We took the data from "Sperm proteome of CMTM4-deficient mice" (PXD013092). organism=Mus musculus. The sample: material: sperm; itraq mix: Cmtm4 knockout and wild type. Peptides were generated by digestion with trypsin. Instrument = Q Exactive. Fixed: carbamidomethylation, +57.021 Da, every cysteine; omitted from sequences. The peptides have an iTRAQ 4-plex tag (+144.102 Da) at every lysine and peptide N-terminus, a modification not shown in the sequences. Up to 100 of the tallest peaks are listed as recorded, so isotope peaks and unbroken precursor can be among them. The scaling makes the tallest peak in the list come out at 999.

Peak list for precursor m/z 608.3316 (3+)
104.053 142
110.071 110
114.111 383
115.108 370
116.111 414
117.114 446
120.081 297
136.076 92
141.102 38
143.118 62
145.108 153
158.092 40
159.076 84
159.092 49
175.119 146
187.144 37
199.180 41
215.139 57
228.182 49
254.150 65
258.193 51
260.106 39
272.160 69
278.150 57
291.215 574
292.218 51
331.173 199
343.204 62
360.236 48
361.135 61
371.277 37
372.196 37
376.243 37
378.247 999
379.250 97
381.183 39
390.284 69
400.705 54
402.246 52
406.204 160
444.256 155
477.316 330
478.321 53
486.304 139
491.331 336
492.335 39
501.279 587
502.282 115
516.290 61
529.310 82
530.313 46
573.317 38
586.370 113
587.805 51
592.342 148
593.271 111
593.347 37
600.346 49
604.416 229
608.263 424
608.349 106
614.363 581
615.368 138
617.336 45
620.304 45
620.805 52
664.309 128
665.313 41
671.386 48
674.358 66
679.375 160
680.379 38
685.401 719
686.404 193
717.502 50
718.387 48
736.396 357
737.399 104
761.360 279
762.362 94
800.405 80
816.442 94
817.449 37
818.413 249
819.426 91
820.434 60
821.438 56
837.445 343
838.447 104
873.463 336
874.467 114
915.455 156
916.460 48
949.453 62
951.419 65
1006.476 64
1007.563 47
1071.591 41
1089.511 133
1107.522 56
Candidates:
- ADIGIAMGITGSDVSK, 0.99
Modified residues: only the fixed ones | Formula: C72[13C]6H135N19[15N]2O26S | Theoretical neutral mass: 1821.9750 Da | Intensity explained: 63% | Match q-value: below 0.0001 | Protein match: Sodium/potassium-transporting ATPase subunit alpha-4 (Atp1a4, Q9WV27) | Protein positions: 737-752 | Protein's organism: Mus musculus | Measured neutral mass: 1821.973 Da | Order not shown by the fragments: A1-D2
Assigned peaks: 104.053 [imm. M], 114.111 [tag reporter], 115.108 [tag reporter], 116.111 [tag reporter], 117.114 [tag reporter], 145.108 [whole tag], 159.076 [int. TG], 187.144 [int. IT-CO], 215.139 [int. IT], 254.150 [int. GIT-H2O], 260.106 [int. AMG], 272.160 [int. GIT], 291.215 [y1], 292.218 [y1 13C], 331.173 [b2], 360.236 [y2-H2O], 361.135 [int. TGSD], 378.247 [y2], 379.250 [y2 13C], 444.256 [b3], 477.316 [y3], 478.321 [y3 13C], 501.279 [b4], 502.282 [b4 13C], 586.370 [a5], 592.342 [y4], 593.347 [y4 13C], 614.363 [b5], 615.368 [b5 13C], 679.375 [y5], 680.379 [y5 13C], 685.401 [b6], 686.404 [b6 13C], 718.387 [y6-H2O], 736.396 [y6], 737.399 [y6 13C], 816.442 [b7], 817.449 [b7 13C], 837.445 [y7], 838.447 [y7 13C], 873.463 [b8], 874.467 [b8 13C]